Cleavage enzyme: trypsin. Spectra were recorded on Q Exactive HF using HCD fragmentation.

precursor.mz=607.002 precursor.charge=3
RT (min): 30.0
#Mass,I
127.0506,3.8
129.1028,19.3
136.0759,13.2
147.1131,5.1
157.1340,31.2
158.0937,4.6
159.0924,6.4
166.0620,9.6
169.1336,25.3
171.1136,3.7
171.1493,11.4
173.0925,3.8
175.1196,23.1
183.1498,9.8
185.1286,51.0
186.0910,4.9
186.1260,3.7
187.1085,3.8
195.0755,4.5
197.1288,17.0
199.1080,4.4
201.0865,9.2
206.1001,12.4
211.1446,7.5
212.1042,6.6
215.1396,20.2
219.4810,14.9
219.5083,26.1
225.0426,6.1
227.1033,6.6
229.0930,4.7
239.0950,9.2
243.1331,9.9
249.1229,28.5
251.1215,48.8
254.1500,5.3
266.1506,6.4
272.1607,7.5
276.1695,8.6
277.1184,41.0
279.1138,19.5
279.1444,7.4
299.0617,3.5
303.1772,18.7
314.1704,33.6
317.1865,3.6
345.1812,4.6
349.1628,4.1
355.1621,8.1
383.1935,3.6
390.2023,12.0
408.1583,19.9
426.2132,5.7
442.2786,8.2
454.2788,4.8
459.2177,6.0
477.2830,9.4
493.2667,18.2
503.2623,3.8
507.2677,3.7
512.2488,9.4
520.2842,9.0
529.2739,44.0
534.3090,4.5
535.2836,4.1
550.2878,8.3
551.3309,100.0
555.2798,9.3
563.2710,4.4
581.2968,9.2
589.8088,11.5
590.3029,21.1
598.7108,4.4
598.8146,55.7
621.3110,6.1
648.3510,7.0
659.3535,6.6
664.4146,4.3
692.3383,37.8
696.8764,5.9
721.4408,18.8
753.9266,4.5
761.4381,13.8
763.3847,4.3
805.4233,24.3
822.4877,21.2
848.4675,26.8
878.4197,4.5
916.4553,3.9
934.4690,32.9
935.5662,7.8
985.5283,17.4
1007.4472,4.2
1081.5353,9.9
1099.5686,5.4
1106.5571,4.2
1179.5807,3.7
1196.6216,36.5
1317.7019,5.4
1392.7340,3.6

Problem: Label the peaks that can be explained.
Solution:
175.1196,y1 +R
761.4381,y6
848.4675,y7 +S
985.5283,y8 +H
493.2667,y8++
1099.5686,y9 +N
550.2878,y9++
1196.6216,y10 +P
598.8146,y10++
648.3510,y11++ +V
1392.7340,y12 +P
696.8764,y12++
185.1286,b2 +LA
314.1704,b3 +E
158.0937,y1-NH3
589.8088,y10-H2O++
590.3029,y10-NH3++
157.1340,a2
349.1628,internal PNH

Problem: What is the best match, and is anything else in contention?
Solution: LAELPVPNHSSC(cam)LLIR
Assignment confidence: high, 99%
Close rivals: nothing close

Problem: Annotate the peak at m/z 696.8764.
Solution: Ion: y12++. m/z: 696.8764. Corresponds to the last 12 residues (PVPNHSSCLLIR), charge 2+.

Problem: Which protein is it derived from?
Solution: Rhoptry neck protein 8 (TGRH88_017600, B7UDF2), residues 2825 to 2840.

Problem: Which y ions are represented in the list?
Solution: y1, y6, y7, y8, y9, y10, y11 and y12.